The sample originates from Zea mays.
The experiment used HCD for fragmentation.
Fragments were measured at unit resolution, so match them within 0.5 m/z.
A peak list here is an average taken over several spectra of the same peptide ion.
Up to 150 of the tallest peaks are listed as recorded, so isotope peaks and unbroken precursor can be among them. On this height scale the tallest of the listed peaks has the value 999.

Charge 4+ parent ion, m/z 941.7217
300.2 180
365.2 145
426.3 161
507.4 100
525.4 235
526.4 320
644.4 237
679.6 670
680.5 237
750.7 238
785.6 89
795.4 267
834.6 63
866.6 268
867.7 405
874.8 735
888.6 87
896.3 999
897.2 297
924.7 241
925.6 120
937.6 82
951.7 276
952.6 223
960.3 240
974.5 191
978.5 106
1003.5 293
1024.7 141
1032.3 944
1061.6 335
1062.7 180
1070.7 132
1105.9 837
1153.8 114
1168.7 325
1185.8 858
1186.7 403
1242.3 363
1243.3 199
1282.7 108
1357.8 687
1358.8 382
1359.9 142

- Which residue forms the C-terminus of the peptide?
  That is arginine (R).

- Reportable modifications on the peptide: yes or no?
  Yes, the peptide has carbamidomethylation on C14.

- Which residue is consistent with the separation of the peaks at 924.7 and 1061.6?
  Gap 136.9: histidine (H), residue mass 137.1.

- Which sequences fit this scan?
  - WLDTQPAASVVLLC(+57.02)FGSQGFSAAPQAHEIAHGLER | 99%

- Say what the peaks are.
  - 300.2: b_2
- 644.4: b_5
- 679.6: y_12^2
- 750.7: y_14^2
- 795.4: y_7 or b_7-17
- 867.7: y_16^2
- 896.3: y_17^2
- 924.7: y_8
- 925.6: y_8 M+1
- 937.6: p-18^4
- 960.3: y_18^2
- 978.5: b_18-18^2
- 1003.5: y_19^2
- 1032.3: y_20^2
- 1061.6: y_9
- 1062.7: y_9 M+1
- 1105.9: y_21^2
- 1168.7: b_11 or b_22^2
- 1185.8: y_22^2
- 1242.3: y_23^2
- 1357.8: y_12
- 1358.8: y_12 M+1